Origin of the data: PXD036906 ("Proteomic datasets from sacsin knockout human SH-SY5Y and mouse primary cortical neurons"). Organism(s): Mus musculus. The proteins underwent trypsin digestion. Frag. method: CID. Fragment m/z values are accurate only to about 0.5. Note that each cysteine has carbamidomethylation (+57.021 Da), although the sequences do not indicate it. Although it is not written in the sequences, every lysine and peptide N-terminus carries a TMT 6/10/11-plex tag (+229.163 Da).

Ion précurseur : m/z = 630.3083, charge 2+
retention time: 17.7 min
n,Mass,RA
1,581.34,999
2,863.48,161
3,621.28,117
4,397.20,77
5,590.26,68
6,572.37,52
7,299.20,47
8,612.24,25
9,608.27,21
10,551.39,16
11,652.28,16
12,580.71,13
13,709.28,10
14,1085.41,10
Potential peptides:
- S(+79.97)PGGPGSHVR 90%
Modifications: phosphorylation on S1
Calculated mass: 1258.6022 Da
Mass error: -0.2 ppm
Backbone bonds with an ion: 4 of 9
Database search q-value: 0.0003
Protein's organism: Mus musculus
Measured neutral mass: 1258.602 Da
Stretches of unproven order: P2-G3, P5-V9
Peak annotations:
m/z 581.34: precursor-H3PO4++
m/z 863.48: y9+
m/z 621.28: precursor-H2O++
m/z 397.20: b1+
m/z 590.26: b4-H2O+
m/z 608.27: b4+
m/z 551.39: b3+
m/z 1085.41: b9+